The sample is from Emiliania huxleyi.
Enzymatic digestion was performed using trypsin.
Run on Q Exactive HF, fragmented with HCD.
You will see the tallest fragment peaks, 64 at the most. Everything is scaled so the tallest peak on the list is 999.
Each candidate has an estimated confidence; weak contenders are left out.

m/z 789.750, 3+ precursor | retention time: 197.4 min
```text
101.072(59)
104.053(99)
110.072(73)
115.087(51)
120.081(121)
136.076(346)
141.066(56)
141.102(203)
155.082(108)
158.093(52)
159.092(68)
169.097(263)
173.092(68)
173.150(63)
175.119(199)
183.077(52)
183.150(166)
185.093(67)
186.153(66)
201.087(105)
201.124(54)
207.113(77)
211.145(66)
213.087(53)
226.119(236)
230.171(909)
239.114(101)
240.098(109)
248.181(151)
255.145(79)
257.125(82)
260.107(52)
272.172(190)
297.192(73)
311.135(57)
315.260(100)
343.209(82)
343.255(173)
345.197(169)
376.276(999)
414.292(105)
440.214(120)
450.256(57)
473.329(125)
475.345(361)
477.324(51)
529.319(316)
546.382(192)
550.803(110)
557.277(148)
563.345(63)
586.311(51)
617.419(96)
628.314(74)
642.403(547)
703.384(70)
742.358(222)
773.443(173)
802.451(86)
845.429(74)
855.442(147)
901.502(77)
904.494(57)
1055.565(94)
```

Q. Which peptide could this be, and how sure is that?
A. (tmt)-IADLMQQAEYAGDDAAVK(tmt) (near certain)

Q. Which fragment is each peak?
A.
y1: 376.276
cleaved tag: 230.171
b4: 642.403
y2: 475.345
imm. Y: 136.076
b3: 529.319
y3: 546.382
b5: 773.443
b1: 343.255
b2: 414.292
a1: 315.260
imm. M: 104.053
y4: 617.419
b6: 901.502
imm. Q: 101.072
y7: 904.494

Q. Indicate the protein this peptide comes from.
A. Acyl-CoA dehydrogenase (EHUX00137_LOCUS25978, A0A7S3SSN3), residues 432 to 449; it is shared, with other genes numbering 1.

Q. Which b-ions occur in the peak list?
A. b1, b2, b3, b4, b5 and b6.

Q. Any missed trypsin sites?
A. No, none.

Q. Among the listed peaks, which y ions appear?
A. y1, y2, y3, y4 and y7.